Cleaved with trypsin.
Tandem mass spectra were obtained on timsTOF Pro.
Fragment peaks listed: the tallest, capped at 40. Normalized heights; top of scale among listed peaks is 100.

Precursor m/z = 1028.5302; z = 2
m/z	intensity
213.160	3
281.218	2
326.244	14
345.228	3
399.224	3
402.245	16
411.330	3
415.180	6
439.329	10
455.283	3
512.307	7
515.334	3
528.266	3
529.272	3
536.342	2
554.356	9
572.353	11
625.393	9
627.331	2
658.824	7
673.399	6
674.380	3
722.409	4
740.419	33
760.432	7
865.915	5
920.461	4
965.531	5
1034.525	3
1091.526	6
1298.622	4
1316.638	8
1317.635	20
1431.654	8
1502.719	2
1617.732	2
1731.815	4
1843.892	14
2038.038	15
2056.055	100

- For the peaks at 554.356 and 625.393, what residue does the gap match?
  Measured gap 71.037 versus residue mass 71.037: a match to alanine (A).

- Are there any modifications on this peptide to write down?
  Yes, record carbamidomethylation on C12.

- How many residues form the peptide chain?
  It has 20 residues.

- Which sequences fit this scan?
  VLLIDADPQGNC[Carbamidomethyl]STGLGIGR
Confidence: almost certain, 99%
Could also be: nothing close

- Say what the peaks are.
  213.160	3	b2
281.218	2	?
326.244	14	b3
345.228	3	y3
399.224	3	?
402.245	16	y4
411.330	3	a4
415.180	6	int. IDAD
439.329	10	b4
455.283	3	int. LLID
512.307	7	?
515.334	3	y5
528.266	3	?
529.272	3	?
536.342	2	b5-H2O
554.356	9	b5
572.353	11	y6
625.393	9	b6
627.331	2	?
658.824	7	y13++
673.399	6	y7
674.380	3	?
722.409	4	b7-H2O
740.419	33	b7
760.432	7	y8
865.915	5	y17++
920.461	4	y9
965.531	5	b9
1034.525	3	?
1091.526	6	y11
1298.622	4	y13-H2O
1316.638	8	y13
1317.635	20	?
1431.654	8	y14
1502.719	2	?
1617.732	2	y16
1731.815	4	?
1843.892	14	y18
2038.038	15	?
2056.055	100	p

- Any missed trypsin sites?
  No site was missed.

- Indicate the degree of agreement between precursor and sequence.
  The computed m/z is 1028.5282; the error is therefore +1.9 ppm.

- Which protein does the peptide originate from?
  Chromosome partitioning protein ParA (parA, B8GW31), residues 38 to 57.